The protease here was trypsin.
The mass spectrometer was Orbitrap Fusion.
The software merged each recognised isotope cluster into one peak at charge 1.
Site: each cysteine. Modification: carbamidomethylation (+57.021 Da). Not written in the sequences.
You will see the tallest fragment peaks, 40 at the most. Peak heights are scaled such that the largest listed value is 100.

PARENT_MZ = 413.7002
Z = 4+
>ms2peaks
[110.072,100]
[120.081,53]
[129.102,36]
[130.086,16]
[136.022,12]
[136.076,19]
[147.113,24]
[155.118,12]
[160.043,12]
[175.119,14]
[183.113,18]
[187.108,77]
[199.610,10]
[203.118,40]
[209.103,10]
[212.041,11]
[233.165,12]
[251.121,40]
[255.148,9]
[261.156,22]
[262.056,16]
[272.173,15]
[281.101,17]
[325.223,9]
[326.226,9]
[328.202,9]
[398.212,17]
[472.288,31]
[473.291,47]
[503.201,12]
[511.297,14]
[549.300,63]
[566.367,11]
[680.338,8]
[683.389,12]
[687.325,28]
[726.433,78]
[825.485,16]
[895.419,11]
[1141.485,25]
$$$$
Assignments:
147.113: y1+ +K
261.156: y3+ +GG
398.212: y4+ +H
199.610: y4++
511.297: y5+ +I
503.201: b4+
687.325: b6+ +IA
895.419: b8+ +HA
1141.485: b10+ +MD
129.102: y1-H2O+
130.086: y1-NH3+
187.108: y2-NH3+
110.072: immonium H
First choice: GRECIAHAMDIHGGK - 0.99
Error: -0.1 ppm | Share of listed intensity explained: 39% | Bond coverage: 7 of 14 | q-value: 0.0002 | Observed mass: 1650.772 Da | Order taken from the database: G1-C4, I5-A6, H7-A8, M9-D10